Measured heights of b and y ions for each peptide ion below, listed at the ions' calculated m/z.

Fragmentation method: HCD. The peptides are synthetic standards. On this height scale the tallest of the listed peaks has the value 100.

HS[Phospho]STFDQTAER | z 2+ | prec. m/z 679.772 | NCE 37
BEGIN PEAKS
(175.119; 58) = y1
(304.162; 6) = y2
(305.065; 36) = b2
(375.199; 11) = y3
(476.246; 18) = y4
(604.305; 100) = y5
(719.332; 31) = y6
(755.240; 5) = b6
(866.400; 37) = y7
(967.448; 39) = y8
(1054.480; 82) = y9
(1221.478; 8) = y10
END PEAKS

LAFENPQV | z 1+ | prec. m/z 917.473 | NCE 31
BEGIN PEAKS
(185.128; 5) = b2
(246.145; 11) = y2
(332.197; 7) = b3
(343.198; 100) = y3
(457.241; 11) = y4
(461.239; 7) = b4
(575.282; 9) = b5
(672.335; 3) = b6
(800.394; 2) = b7
END PEAKS

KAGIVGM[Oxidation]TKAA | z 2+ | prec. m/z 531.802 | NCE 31
BEGIN PEAKS
(161.092; 19) = y2
(200.139; 19) = b2
(257.161; 6) = b3
(289.187; 6) = y3
(370.245; 38) = b4
(390.235; 9) = y4
(451.760; 19) = b9^2
(469.313; 30) = b5
(487.279; 100) = b10^2
(526.335; 6) = b6
(537.270; 6) = y5
(594.292; 36) = y6
(673.370; 19) = b7
(693.360; 47) = y7
(774.418; 47) = b8
(806.444; 6) = y8
(863.466; 53) = y9
(902.513; 15) = b9
(934.503; 49) = y10
END PEAKS

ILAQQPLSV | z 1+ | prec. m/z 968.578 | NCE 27
BEGIN PEAKS
(205.118; 3) = y2
(227.175; 10) = b2
(298.213; 5) = b3
(318.202; 2) = y3
(415.255; 72) = y4
(426.271; 24) = b4
(543.314; 28) = y5
(554.330; 100) = b5
(651.382; 11) = b6
(671.372; 8) = y6
(742.409; 8) = y7
(764.466; 20) = b7
(851.499; 16) = b8
(855.493; 2) = y8
END PEAKS

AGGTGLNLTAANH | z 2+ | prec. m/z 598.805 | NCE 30
BEGIN PEAKS
(129.066; 10) = b2
(156.077; 36) = y1
(186.087; 17) = b3
(270.120; 32) = y2
(287.135; 18) = b4
(341.157; 29) = y3
(344.156; 11) = b5
(412.194; 47) = y4
(457.241; 9) = b6
(506.265; 9) = y10^2
(513.242; 90) = y5
(534.775; 5) = y11^2
(563.286; 3) = y12^2
(571.283; 5) = b7
(626.326; 46) = y6
(684.367; 7) = b8
(740.369; 100) = y7
(853.453; 23) = y8
(910.474; 56) = y9
END PEAKS

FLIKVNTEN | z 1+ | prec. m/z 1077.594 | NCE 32
BEGIN PEAKS
(261.160; 100) = b2
(262.103; 10) = y2
(374.244; 34) = b3
(502.339; 18) = b4
(601.407; 83) = b5
(704.357; 40) = y6
(715.450; 31) = b6
(817.441; 20) = y7
(945.540; 18) = b8
END PEAKS

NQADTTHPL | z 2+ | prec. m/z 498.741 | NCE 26
BEGIN PEAKS
(229.155; 24) = y2
(243.109; 56) = b2
(314.146; 12) = b3
(366.214; 6) = y3
(429.173; 3) = b4
(441.719; 5) = y8^2
(467.261; 8) = y4
(568.309; 13) = y5
(683.336; 42) = y6
(754.373; 100) = y7
(768.327; 4) = b7
END PEAKS

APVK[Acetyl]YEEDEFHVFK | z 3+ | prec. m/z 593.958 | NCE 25
BEGIN PEAKS
(147.113; 25) = y1
(169.097; 32) = b2
(265.658; 11) = y4^2
(268.166; 14) = b3
(294.181; 29) = y2
(339.192; 25) = y5^2
(393.250; 25) = y3
(403.713; 14) = y6^2
(438.271; 29) = b4
(461.227; 32) = y7^2
(525.748; 18) = y8^2
(530.309; 39) = y4
(590.269; 11) = y9^2
(601.334; 18) = b5
(671.801; 61) = y10^2
(677.377; 36) = y5
(694.312; 46) = b11^2
(730.377; 36) = b6
(743.846; 43) = b12^2
(756.854; 89) = y11^2
(806.388; 100) = y12^2
(817.380; 32) = b13^2
(854.914; 36) = y13^2
(859.420; 14) = b7
(921.446; 25) = y7
(974.447; 36) = b8
(1050.489; 18) = y8
(1103.489; 18) = b9
(1179.532; 11) = y9
(1250.558; 11) = b10
(1342.595; 14) = y10
END PEAKS

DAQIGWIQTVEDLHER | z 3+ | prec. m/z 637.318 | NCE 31
BEGIN PEAKS
(175.119; 11) = y1
(187.071; 50) = b2
(304.162; 14) = y2
(315.130; 76) = b3
(335.169; 3) = y5^2
(428.214; 11) = b4
(441.220; 19) = y3
(449.225; 5) = y7^2
(485.235; 10) = b5
(499.749; 8) = y8^2
(554.305; 27) = y4
(563.778; 17) = y9^2
(620.320; 30) = y10^2
(669.331; 28) = y5
(671.315; 2) = b6
(713.360; 6) = y11^2
(741.870; 30) = y12^2
(798.374; 76) = y6
(897.442; 47) = y7
(998.490; 100) = y8
(1126.549; 75) = y9
(1239.633; 21) = y10
(1482.734; 2) = y12
END PEAKS

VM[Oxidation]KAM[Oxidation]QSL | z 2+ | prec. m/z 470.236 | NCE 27
BEGIN PEAKS
(132.102; 43) = y1
(219.134; 83) = y2
(247.111; 37) = b2
(361.172; 10) = b6^2
(404.688; 43) = b7^2
(446.243; 13) = b4
(494.228; 13) = y4
(593.279; 19) = b5
(693.360; 100) = y6
(721.337; 33) = b6
(808.369; 17) = b7
(840.395; 91) = y7
END PEAKS

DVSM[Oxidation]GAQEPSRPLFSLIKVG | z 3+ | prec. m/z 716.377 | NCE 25
BEGIN PEAKS
(175.108; 7) = y2
(215.103; 39) = b2
(302.135; 14) = b3
(303.203; 8) = y3
(449.170; 5) = b4
(506.192; 5) = b5
(577.229; 7) = b6
(657.401; 51) = y12^2
(721.922; 24) = y13^2
(785.951; 36) = y14^2
(821.470; 12) = y15^2
(834.330; 7) = b8
(849.981; 88) = y16^2
(866.422; 5) = b16^2
(922.964; 5) = b17^2
(923.498; 24) = y17^2
(967.014; 100) = y18^2
END PEAKS

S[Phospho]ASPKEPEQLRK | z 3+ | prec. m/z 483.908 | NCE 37
BEGIN PEAKS
(147.113; 6) = y1
(208.653; 1) = y3^2
(239.043; 7) = b2
(272.682; 4) = y4^2
(303.214; 11) = y2
(326.075; 2) = b3
(385.730; 39) = y6^2
(450.251; 2) = y7^2
(514.298; 13) = y8^2
(544.357; 88) = y4
(562.825; 23) = y9^2
(606.341; 8) = y10^2
(673.399; 35) = y5
(770.452; 100) = y6
(899.495; 38) = y7
(1027.589; 9) = y8
END PEAKS